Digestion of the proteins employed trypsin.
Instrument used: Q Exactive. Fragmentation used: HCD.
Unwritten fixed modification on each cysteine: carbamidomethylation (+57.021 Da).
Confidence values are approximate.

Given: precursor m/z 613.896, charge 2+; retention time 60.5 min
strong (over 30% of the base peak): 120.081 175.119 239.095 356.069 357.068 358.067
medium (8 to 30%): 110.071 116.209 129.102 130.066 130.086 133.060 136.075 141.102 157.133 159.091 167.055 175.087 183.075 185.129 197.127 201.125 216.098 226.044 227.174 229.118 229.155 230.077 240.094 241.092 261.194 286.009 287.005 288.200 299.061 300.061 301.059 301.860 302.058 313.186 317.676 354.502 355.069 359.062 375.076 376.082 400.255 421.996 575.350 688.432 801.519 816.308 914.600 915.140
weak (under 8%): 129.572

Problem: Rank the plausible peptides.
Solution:
  LAQLLLSIVTR [99%]

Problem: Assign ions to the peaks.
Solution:
175.12: y1
801.52: y7
688.43: y6
575.35: y5
313.19: b3
185.13: b2
157.13: a2
914.60: y8

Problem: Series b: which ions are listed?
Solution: b2 and b3.